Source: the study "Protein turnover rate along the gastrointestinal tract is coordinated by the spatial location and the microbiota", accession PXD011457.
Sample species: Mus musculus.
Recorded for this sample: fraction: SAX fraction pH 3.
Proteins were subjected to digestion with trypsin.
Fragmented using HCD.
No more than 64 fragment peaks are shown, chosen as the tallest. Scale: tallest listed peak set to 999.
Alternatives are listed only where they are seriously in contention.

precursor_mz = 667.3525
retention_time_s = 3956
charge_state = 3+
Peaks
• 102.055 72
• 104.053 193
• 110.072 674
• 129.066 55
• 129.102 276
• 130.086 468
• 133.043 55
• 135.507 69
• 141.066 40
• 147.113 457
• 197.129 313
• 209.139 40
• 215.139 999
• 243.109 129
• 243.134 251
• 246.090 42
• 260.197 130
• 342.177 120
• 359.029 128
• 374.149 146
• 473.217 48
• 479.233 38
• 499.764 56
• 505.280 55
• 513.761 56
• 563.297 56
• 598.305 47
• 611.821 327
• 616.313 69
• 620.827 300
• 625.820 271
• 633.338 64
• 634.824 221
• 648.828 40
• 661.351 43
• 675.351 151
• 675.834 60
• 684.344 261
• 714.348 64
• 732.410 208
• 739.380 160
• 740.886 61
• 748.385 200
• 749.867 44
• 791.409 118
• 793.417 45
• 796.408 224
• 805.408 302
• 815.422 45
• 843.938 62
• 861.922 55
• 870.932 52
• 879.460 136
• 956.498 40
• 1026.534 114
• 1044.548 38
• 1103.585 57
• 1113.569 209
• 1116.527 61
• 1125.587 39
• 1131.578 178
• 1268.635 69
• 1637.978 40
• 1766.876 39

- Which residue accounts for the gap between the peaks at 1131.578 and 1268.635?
  The gap comes to 137.057. The residue that fits is histidine (H), residue mass 137.059.

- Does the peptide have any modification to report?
  Yes, the peptide is modified: carbamidomethylation on C9.

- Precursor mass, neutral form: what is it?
  1999.036 Da, i.e. (m/z − 1.00728) × 3.

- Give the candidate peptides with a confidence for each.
  ELATVRTIC[Carbamidomethyl]SHVQNMIK 99%

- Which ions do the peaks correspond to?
  a1 102.06; imm M 104.05; imm H 110.07; y1-18 129.10; y1-17 130.09; imm C(cam) 133.04; y1 147.11; a2 215.14; internal-QN 243.11; b2 243.13; internal-NM 246.09; y2 260.20; internal-VQN 342.18; internal-QNM 374.15; internal-VQNM 473.22; internal-HVQN 479.23; y4 505.28; y5-17 616.31; b11-18^2 625.82; y5 633.34; b11^2 634.82; p-18^3 661.35; b12-18^2 675.35; y6 732.41; b13-18^2 739.38; b13^2 748.39; y13^2 793.42; b14-18^2 796.41; b14^2 805.41; y14^2 843.94; b15-18^2 861.92; b15^2 870.93; y15^2 879.46; y8 956.50; b9-18 1026.53; b9 1044.55; a10 1103.59; b10-18 1113.57; y9 1116.53; b10 1131.58; b11 1268.64

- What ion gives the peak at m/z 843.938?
  m/z 843.938, ion y14^2, the last 14 residues (TVRTICSHVQNMIK), charge 2+.

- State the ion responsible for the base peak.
  m/z 215.139 is identified as a2, representing the first 2 residues (EL), charge 1+, minus CO.

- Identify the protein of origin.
  Large ribosomal subunit protein uL6 (Rpl9, P51410), residues 66 to 82; it is shared, with other genes numbering 1.

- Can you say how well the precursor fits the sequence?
  Theoretical m/z = 667.3520, thus error = +0.7 ppm.